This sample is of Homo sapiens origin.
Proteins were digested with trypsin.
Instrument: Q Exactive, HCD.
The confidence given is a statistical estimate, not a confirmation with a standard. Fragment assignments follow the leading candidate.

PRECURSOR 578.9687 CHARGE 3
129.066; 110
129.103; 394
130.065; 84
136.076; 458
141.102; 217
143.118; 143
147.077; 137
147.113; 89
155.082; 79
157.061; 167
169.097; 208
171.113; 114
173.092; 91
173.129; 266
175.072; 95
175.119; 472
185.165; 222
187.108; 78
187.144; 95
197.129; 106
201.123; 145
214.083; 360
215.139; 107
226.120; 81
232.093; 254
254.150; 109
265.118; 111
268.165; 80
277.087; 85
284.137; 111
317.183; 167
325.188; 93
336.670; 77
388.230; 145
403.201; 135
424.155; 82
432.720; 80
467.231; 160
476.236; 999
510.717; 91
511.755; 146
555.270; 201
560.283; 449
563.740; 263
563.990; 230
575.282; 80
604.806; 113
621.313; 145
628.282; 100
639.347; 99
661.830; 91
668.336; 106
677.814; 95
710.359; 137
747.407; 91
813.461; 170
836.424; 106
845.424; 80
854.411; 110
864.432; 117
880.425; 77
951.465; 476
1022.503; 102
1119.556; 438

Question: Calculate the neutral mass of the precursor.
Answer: First m/z − 1.00728, then × 3: 1733.884 Da.

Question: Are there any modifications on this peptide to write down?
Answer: No, nothing to report.

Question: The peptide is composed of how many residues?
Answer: 18 residues in total.

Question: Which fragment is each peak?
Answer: 129.066 (y2-H2O) | 147.077 (y2) | 157.061 (b2-H2O) | 175.072 (b2) | 214.083 (b3-H2O) | 226.120 (internal-APG) | 232.093 (b3) | 268.165 (internal-VPA) | 284.137 (y3) | 467.231 (y9-H2O²⁺) | 476.236 (y9²⁺) | 511.755 (y10²⁺) | 555.270 (y5) | 560.283 (y11²⁺) | 668.336 (internal-PGLERD) | 854.411 (y8) | 951.465 (y9) | 1022.503 (y10) | 1119.556 (y11)

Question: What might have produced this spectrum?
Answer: SSGLATVPAPGLERDHGA (99%)

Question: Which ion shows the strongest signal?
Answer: mz=476.236; ion=y9²⁺; description=the last 9 residues (PGLERDHGA), charge 2+